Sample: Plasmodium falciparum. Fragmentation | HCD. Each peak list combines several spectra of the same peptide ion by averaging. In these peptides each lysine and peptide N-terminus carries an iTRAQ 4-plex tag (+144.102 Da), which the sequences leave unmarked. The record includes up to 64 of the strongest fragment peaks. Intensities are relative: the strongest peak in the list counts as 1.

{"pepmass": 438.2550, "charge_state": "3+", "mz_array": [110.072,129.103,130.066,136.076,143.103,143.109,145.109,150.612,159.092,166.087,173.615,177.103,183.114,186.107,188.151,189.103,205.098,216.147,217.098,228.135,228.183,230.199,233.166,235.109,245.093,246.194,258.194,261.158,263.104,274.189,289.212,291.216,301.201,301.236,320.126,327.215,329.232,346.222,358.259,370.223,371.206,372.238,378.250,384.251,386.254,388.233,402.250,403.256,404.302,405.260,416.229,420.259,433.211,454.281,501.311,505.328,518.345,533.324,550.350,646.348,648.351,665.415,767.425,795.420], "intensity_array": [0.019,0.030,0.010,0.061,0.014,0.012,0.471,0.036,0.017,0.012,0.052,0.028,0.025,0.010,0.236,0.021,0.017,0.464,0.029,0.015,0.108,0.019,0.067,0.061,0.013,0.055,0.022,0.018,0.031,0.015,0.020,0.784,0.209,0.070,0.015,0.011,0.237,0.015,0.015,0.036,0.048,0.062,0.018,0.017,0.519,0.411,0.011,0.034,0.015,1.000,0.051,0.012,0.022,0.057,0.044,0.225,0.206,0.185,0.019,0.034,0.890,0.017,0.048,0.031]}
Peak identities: y1 +K at 291.216; y2 +N at 405.260; y3 +L at 518.345; y4 +F at 665.415; b1 +A at 216.147; b2 +L at 329.232; b3 +G at 386.254; b4 +F at 533.324; b5 +D at 648.351; b6 +F at 795.420; y1-NH3 at 274.189; y2-NH3 at 388.233; a1 at 188.151; a2 at 301.236; a3 at 358.259; a4 at 505.328; a6 at 767.425; GF-CO internal at 177.103; GF internal at 205.098; LN internal at 228.135; FL-CO internal at 233.166; FD-CO internal at 235.109; FL internal at 261.158; FD internal at 263.104; GFD internal at 320.126; LGFD internal at 433.211; intact tag at 145.109
Likeliest peptide: ALGFDFLNK (0.99)
PTMs: only the fixed ones; Chemical formula: C57[13C]6H97N13[15N]2O15; Monoisotopic mass: 1311.7431 Da; Intensity explained: 83%; Backbone bonds with an ion: 8 of 8